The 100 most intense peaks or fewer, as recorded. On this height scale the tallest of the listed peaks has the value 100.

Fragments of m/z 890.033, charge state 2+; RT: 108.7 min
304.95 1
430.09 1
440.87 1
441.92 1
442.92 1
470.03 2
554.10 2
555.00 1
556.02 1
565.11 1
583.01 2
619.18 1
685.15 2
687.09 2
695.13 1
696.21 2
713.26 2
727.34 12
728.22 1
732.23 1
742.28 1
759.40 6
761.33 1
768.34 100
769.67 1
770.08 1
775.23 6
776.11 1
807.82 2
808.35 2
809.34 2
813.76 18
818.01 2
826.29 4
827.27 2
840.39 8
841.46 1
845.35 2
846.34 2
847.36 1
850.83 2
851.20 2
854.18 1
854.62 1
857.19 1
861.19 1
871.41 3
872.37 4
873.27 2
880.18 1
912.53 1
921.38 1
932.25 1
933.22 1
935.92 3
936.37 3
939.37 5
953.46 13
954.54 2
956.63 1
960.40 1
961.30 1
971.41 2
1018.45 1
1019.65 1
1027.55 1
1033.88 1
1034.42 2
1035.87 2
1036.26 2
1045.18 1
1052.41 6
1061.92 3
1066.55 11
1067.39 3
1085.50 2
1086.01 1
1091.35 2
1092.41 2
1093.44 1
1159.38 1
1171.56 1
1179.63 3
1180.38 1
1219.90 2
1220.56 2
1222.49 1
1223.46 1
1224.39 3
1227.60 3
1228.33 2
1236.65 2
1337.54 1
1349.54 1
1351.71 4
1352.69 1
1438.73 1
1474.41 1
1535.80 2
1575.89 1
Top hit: SGVPSN[Deamidated]GLIIIPTVIIGK, 95%
Monoisotopic mass: 1778.0553 Da
Bonds covered: 9 of 17
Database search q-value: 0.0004
Measured neutral mass: 1778.051 Da
Peak identities:
| m/z | ion |
|---|---|
| 727.34 | y7 |
| 840.39 | y8 |
| 953.46 | y9 |
| 1066.55 | y10 |
| 1179.63 | y11 |
| 1236.65 | y12 |
| 1351.71 | y13 |
| 768.34 | y15 2+ |
| 818.01 | y16 2+ |
| 713.26 | b8 |
| 826.29 | b9 |
| 939.37 | b10 |
| 1052.41 | b11 |
| 759.40 | y15-H2O 2+ |
| 583.01 | b7-NH3 |
| 728.22 | y7 iso1 |
| 827.27 | b9 iso1 |
| 841.46 | y8 iso1 |
| 954.54 | y9 iso1 |
| 1067.39 | y10 iso1 |
| 1352.69 | y13 iso1 |

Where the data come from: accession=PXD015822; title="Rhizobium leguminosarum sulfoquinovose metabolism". The sample comes from Rhizobium cf. leguminosarum. The sample: material: whole cell lysate; treatment: sulfoquinovose. Digestion enzyme: trypsin. Instrument = LTQ Orbitrap Elite; fragmentation = CID. Fragments were measured at unit resolution, so match them within 0.5 m/z.